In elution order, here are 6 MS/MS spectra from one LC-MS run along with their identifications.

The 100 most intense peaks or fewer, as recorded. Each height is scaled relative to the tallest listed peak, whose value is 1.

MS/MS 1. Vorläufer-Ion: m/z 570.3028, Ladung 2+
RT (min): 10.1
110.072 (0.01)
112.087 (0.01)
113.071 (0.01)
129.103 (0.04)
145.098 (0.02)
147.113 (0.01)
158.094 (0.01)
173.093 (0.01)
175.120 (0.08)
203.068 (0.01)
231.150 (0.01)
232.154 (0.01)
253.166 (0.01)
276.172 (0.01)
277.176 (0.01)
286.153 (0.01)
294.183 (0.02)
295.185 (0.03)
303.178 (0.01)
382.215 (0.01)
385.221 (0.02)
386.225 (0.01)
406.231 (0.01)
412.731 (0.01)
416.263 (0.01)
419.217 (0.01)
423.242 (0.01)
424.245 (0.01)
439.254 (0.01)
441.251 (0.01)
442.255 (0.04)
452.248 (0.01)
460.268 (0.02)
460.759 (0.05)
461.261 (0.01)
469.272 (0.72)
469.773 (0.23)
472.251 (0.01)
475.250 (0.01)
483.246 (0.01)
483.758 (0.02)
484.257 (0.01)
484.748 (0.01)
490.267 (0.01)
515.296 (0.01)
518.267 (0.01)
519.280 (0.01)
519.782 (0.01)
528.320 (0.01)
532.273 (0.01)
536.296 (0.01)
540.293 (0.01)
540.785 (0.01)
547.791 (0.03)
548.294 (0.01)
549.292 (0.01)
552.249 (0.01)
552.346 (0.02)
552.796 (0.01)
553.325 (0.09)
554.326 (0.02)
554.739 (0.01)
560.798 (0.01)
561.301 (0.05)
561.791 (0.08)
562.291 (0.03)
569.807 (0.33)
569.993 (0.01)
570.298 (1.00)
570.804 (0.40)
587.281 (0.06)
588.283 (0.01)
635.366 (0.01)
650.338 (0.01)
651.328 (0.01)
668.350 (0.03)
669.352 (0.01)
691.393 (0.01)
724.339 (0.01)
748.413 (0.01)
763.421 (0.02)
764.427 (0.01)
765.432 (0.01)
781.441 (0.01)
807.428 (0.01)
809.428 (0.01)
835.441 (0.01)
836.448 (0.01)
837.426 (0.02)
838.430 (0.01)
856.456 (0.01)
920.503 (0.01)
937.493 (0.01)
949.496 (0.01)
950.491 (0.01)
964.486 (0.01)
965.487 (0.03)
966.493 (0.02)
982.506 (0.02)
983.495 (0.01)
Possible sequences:
1) SDIRDHLQR (99%)
Share of listed intensity explained: 77%
Backbone bonds with an ion: 7 of 8
Measured neutral mass: 1138.591 Da
Ions assigned: immonium H at 110.072; immonium R-17 at 112.087; y1-17 at 158.094; y1 at 175.120; b2 at 203.068; y2-17 at 286.153; y2 at 303.178; DIR internal at 385.221; DIR internal iso1 at 386.225; y6^2 at 412.731; y3 at 416.263; b7^2 at 419.217; y7-18^2 at 460.268; y7-17^2 at 460.759; y7-17^2 iso1 at 461.261; y7^2 at 469.272; y7^2 iso1 at 469.773; b4 at 472.251; b8^2 at 483.246; y8-17^2 at 518.267; y4-17 at 536.296; y4 at 553.325; y4 iso1 at 554.326; precursor-18^2 at 561.301; precursor-17^2 at 561.791; precursor-17^2 iso1 at 562.291; precursor^2 at 570.298; precursor^2 iso1 at 570.804; b5 at 587.281; b5 iso1 at 588.283; y5-18 at 650.338; y5-17 at 651.328; y5 at 668.350; y5 iso1 at 669.352; b6 at 724.339; y6-17 at 807.428; a7 at 809.428; b7 at 837.426; b7 iso1 at 838.430; y7-17 at 920.503; a8 at 937.493; b8 at 965.487; b8 iso1 at 966.493

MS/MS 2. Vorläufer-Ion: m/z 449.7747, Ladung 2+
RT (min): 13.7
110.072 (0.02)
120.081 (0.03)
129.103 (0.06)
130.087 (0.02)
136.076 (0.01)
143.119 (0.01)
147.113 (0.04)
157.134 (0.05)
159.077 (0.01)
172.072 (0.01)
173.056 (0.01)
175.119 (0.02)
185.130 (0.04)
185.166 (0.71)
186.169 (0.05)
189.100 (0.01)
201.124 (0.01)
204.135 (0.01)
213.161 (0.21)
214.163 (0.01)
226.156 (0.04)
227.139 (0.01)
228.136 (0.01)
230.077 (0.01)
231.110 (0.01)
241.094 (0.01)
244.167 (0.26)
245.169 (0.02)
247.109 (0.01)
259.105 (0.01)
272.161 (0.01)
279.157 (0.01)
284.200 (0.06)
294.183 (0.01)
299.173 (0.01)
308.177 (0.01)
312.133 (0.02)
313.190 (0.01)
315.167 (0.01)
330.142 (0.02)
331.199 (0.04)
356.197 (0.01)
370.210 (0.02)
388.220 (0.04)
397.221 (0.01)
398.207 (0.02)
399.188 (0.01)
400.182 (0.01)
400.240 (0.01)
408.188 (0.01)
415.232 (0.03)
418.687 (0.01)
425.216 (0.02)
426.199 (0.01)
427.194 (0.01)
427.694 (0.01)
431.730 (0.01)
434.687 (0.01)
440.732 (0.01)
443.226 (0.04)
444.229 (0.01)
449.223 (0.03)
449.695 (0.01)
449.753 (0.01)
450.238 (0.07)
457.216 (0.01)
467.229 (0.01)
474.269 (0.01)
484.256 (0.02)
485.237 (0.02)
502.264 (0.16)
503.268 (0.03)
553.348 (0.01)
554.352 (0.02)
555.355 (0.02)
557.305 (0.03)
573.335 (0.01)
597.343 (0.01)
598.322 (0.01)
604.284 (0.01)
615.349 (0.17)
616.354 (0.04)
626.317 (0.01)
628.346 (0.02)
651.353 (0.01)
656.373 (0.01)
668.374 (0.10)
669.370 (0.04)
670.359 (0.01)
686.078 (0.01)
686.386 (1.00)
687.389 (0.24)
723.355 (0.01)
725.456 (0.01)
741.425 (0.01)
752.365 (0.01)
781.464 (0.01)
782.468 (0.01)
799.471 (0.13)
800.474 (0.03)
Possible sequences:
1) VIAINGSPK (99%)
Share of listed intensity explained: 82%
Backbone bonds with an ion: 8 of 8
Measured neutral mass: 897.535 Da
Ions assigned: y1-18 at 129.103; y1-17 at 130.087; y1 at 147.113; IA-28 internal at 157.134; NG internal at 172.072; IA internal at 185.130; a2 at 185.166; a2 iso1 at 186.169; b2 at 213.161; b2 iso1 at 214.163; y2-18 at 226.156; y2-17 at 227.139; IN internal at 228.136; NGS-18 internal at 241.094; y2 at 244.167; y2 iso1 at 245.169; NGS internal at 259.105; b3 at 284.200; y6-18^2 at 299.173; y6^2 at 308.177; y3-18 at 313.190; y3 at 331.199; AING internal at 356.197; y4-18 at 370.210; y4 at 388.220; y8^2 at 400.240; y5-18 at 484.256; y5-17 at 485.237; y5 at 502.264; y5 iso1 at 503.268; y6-18 at 597.343; y6-17 at 598.322; y6 at 615.349; y6 iso1 at 616.354; y7-18 at 668.374; y7 at 686.386; y7 iso1 at 687.389; y8-18 at 781.464; y8 at 799.471; y8 iso1 at 800.474
Further peaks fit a co-eluting peptide: TGLAPEGVR [z=2] - b2 at 159.077; y1 at 175.119; b3 at 272.161; y5 at 557.305; b7 at 626.317; y6 at 628.346; y7 at 741.425

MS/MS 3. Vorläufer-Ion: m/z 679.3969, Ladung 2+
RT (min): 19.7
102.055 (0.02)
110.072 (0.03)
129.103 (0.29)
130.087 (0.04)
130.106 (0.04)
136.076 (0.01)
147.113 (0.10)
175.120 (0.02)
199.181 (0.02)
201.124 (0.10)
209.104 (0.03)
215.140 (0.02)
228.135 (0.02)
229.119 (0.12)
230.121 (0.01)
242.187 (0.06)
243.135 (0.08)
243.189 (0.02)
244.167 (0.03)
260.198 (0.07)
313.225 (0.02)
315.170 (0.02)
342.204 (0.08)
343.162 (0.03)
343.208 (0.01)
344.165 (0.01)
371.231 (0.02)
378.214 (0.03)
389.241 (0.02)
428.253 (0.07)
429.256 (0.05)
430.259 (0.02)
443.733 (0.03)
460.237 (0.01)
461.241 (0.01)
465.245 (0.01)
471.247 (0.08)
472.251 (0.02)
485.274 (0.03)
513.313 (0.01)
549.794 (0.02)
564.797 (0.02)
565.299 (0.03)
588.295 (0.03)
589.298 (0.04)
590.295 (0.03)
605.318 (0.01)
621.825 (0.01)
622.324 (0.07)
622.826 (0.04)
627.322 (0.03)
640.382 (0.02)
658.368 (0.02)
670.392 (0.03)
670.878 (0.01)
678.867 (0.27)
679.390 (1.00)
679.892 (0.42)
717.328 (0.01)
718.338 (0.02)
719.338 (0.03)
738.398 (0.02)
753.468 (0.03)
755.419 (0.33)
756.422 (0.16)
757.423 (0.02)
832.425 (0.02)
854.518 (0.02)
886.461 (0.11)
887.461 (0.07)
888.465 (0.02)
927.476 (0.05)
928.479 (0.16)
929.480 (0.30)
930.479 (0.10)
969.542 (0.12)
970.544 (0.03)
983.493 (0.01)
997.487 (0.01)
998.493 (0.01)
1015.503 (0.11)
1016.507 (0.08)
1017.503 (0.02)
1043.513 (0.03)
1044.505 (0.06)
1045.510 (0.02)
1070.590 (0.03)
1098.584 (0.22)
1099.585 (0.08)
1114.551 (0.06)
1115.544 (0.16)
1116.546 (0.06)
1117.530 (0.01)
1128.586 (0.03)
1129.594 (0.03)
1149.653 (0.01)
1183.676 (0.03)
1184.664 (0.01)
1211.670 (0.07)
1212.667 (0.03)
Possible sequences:
1) IIREGALTDEIK (90%)
Share of listed intensity explained: 43%
Backbone bonds with an ion: 6 of 11
Measured neutral mass: 1356.779 Da
Ions assigned: immonium E at 102.055; y1-18 at 129.103; y1-17 at 130.087; y1-18 iso1 at 130.106; y1 at 147.113; a2 at 199.181; y2 at 260.198; y3-18 at 371.231; y3 at 389.241; b9^2 at 485.274; b10^2 at 549.794; y5-17 at 588.295; y5 at 605.318; b6 at 640.382; precursor-18^2 at 670.392; precursor-17^2 at 670.878; precursor^2 at 679.390; precursor^2 iso1 at 679.892; b7 at 753.468; b8 at 854.518; b9 at 969.542; b9 iso1 at 970.544; a10 at 1070.590; b10 at 1098.584; b10 iso1 at 1099.585; a11 at 1183.676; b11 at 1211.670; b11 iso1 at 1212.667
Further peaks fit a co-eluting peptide: LKADPLEGAPMGR [z=2] - y1 at 175.120; b2 at 242.187; b3 at 313.225; b4 at 428.253; y4 at 460.237; y9 at 927.476

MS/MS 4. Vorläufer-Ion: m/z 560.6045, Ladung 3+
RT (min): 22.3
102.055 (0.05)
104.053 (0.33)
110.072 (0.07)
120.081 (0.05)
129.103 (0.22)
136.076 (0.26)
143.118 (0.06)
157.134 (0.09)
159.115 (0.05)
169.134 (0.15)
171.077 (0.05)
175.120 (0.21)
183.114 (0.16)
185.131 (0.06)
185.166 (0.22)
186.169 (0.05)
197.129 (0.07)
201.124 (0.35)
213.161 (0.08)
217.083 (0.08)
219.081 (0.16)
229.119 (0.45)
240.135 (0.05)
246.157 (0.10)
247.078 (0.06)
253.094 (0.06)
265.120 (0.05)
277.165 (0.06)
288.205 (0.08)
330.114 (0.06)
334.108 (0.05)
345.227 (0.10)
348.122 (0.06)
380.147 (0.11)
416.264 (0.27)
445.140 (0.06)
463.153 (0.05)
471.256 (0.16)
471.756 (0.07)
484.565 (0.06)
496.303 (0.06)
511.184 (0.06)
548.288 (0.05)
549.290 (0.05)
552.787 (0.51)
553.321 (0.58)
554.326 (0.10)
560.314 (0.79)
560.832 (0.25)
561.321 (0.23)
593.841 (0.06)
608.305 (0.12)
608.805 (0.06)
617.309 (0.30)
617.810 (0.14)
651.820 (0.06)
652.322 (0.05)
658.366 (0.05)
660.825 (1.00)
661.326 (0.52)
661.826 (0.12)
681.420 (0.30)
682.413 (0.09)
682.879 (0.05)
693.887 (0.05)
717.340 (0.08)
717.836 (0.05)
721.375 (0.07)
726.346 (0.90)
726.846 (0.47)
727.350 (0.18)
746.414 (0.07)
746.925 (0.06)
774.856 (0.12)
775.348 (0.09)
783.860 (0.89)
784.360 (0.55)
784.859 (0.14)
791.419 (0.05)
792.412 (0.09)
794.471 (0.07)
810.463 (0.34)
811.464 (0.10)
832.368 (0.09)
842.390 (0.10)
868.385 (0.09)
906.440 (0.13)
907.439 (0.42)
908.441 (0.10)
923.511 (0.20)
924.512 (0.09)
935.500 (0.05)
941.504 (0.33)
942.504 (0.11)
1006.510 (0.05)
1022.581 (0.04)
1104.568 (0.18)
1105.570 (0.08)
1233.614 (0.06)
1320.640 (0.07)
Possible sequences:
1) LDMSEYMEKHAVAR (99%)
Share of listed intensity explained: 70%
Backbone bonds with an ion: 13 of 13
Measured neutral mass: 1678.792 Da
Ions assigned: immonium E at 102.055; immonium M at 104.053; immonium H at 110.072; immonium Y at 136.076; y1 at 175.120; a2 at 201.124; SE internal at 217.083; MS internal at 219.081; b2 at 229.119; y2 at 246.157; DM internal at 247.078; y5^2 at 277.165; MSE-18 internal at 330.114; DMS internal at 334.108; y3 at 345.227; MSE internal at 348.122; SEY internal at 380.147; y4 at 416.264; DMSE internal at 463.153; y8^2 at 471.256; y8^2 iso1 at 471.756; y12^3 at 484.565; y9^2 at 552.787; y5 at 553.321; y5 iso1 at 554.326; y10-18^2 at 608.305; y10-18^2 iso1 at 608.805; y10^2 at 617.309; y10^2 iso1 at 617.810; y11-18^2 at 651.820; y11-18^2 iso1 at 652.322; y11^2 at 660.825; y11^2 iso1 at 661.326; y11^2 iso2 at 661.826; y6 at 681.420; y12-18^2 at 717.340; y12-18^2 iso1 at 717.836; y12^2 at 726.346; y12^2 iso1 at 726.846; y12^2 iso2 at 727.350; y13-18^2 at 774.856; y13-17^2 at 775.348; y13^2 at 783.860; y13^2 iso1 at 784.360; y13^2 iso2 at 784.859; y7 at 810.463; y7 iso1 at 811.464; y8 at 941.504; y8 iso1 at 942.504; y9 at 1104.568; y9 iso1 at 1105.570; y10 at 1233.614; y11 at 1320.640

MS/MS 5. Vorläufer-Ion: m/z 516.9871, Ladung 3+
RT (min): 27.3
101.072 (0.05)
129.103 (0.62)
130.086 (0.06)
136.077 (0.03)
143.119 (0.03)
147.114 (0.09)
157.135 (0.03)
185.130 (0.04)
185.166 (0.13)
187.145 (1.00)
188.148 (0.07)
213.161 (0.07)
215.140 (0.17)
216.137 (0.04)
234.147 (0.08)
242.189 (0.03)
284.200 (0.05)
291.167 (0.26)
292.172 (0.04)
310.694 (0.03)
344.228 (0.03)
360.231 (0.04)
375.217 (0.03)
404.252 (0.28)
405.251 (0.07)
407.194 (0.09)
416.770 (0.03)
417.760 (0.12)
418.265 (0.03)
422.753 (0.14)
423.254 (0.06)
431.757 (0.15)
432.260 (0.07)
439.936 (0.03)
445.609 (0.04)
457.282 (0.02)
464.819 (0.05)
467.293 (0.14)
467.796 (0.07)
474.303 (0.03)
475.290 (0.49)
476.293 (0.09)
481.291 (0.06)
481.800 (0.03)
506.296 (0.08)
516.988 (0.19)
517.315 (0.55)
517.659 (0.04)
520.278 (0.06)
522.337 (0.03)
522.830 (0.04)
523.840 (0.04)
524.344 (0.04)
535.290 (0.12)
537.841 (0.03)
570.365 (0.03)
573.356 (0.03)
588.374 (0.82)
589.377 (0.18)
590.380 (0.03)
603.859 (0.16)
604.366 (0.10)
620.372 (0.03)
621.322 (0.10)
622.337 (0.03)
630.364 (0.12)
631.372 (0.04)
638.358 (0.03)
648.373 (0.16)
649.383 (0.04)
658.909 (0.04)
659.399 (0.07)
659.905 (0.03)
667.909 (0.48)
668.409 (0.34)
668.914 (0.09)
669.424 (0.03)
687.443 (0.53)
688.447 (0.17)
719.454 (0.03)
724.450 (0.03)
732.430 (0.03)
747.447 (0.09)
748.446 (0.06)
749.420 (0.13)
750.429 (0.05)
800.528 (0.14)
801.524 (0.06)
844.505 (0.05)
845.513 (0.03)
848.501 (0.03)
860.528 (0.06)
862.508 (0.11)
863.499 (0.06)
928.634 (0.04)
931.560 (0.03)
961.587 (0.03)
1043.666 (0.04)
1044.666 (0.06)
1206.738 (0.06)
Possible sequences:
1) TLKYDKLVLALGSK (99%)
Share of listed intensity explained: 79%
Backbone bonds with an ion: 13 of 13
Measured neutral mass: 1547.939 Da
Ions assigned: y1-18 at 129.103; y1-17 at 130.086; immonium Y at 136.077; y1 at 147.114; LA-28 internal at 157.135; LA internal at 185.130; LV-28 internal at 185.166; a2 at 187.145; a2 iso1 at 188.148; LV internal at 213.161; b2 at 215.140; y2-18 at 216.137; y2 at 234.147; LK internal at 242.189; VLA internal at 284.200; y3 at 291.167; y3 iso1 at 292.172; y7^2 at 344.228; b6^2 at 375.217; y4 at 404.252; LKY internal at 405.251; KYD internal at 407.194; b7-18^2 at 422.753; b7-18^2 iso1 at 423.254; b7^2 at 431.757; b7^2 iso1 at 432.260; y12^3 at 445.609; y5-18 at 457.282; y9^2 at 464.819; y5 at 475.290; y5 iso1 at 476.293; b8^2 at 481.291; b4 at 506.296; precursor^3 at 516.988; LKYD internal at 520.278; y10^2 at 522.337; KYDK internal at 535.290; b9^2 at 537.841; y6-18 at 570.365; b10^2 at 573.356; y6 at 588.374; y6 iso1 at 589.377; y6 iso2 at 590.380; y11^2 at 603.859; y11^2 iso1 at 604.366; b5 at 621.322; y12-18^2 at 658.909; y12-17^2 at 659.399; y12-17^2 iso1 at 659.905; y12^2 at 667.909; y12^2 iso1 at 668.409; y12^2 iso2 at 668.914; y7 at 687.443; y7 iso1 at 688.447; y13^2 at 724.450; b6 at 749.420; b6 iso1 at 750.429; y8 at 800.528; y8 iso1 at 801.524; b7-18 at 844.505; b7-18 iso1 at 845.513; b7 at 862.508; y9 at 928.634; b8 at 961.587; y10 at 1043.666

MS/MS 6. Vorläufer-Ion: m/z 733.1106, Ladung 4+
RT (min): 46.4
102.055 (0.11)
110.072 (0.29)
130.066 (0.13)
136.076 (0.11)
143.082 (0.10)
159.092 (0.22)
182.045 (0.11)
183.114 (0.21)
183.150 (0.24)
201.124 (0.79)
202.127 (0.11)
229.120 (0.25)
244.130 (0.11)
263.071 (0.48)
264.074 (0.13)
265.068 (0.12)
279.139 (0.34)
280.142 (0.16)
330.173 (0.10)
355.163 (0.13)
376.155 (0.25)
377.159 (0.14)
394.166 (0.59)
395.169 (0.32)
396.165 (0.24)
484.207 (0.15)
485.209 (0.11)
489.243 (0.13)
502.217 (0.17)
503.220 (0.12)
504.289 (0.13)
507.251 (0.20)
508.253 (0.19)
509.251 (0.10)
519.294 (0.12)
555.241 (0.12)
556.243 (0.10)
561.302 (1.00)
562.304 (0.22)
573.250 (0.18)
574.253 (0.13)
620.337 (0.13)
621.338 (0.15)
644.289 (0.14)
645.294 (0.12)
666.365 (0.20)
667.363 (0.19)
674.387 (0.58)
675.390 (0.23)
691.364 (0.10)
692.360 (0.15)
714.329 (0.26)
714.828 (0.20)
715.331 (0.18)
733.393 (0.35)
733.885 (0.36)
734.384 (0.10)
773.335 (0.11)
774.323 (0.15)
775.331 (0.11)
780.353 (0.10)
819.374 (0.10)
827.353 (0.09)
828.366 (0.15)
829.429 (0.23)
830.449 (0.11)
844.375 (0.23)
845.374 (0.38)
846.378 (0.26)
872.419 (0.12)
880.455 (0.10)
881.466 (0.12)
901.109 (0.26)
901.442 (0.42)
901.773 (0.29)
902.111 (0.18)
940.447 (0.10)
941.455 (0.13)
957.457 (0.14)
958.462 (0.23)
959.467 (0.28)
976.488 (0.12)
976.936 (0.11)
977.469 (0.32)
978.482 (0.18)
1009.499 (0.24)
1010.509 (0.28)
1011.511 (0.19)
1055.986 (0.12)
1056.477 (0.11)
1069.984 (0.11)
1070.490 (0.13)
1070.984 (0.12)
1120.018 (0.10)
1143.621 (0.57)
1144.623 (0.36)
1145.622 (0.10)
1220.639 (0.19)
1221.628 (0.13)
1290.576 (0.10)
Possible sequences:
1) EVSEDIMNRLEAMHMPSWVIGSIER (90%)
Share of listed intensity explained: 34%
Backbone bonds with an ion: 6 of 24
Measured neutral mass: 2928.413 Da
Ions assigned: a1 at 102.055; immonium H at 110.072; immonium W at 159.092; a2 at 201.124; a2 iso1 at 202.127; b2 at 229.120; y4-17^2 at 244.130; y4 at 504.289; y5 at 561.302; y5 iso1 at 562.304; y6 at 674.387; y6 iso1 at 675.390; b14-18^2 at 819.374; b14^2 at 828.366; y23^3 at 901.109; y23^3 iso1 at 901.442; y23^3 iso2 at 901.773; y23^3 iso3 at 902.111; b17-18^2 at 976.936; b18-18^2 at 1069.984; b18-18^2 iso1 at 1070.490; b18-18^2 iso2 at 1070.984; y10 at 1143.621; y10 iso1 at 1144.623; y10 iso2 at 1145.622
Further peaks fit a co-eluting peptide: AATEEAAEALIDM[Oxidation]L [z=2] - b2 at 143.082; y2 at 279.139; y3 at 394.166; b5 at 502.217; y4 at 507.251; y5 at 620.337; b7 at 644.289; b8 at 773.335; b9 at 844.375; b10 at 957.457

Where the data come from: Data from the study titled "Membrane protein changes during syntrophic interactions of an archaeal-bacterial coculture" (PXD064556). Organisms in this study: Nitratidesulfovibrio vulgaris str. Hildenborough and Methanococcus maripaludis S2. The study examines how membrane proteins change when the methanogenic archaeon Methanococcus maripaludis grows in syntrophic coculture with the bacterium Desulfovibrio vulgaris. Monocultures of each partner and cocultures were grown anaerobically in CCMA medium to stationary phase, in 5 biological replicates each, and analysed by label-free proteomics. The sample: material: whole cells; medium: CCMA medium, anaerobic, 37 °C; time: stationary phase. Enzyme used for proteolysis: trypsin. Fragmentation was carried out by HCD, with Orbitrap Exploris 480 as the instrument.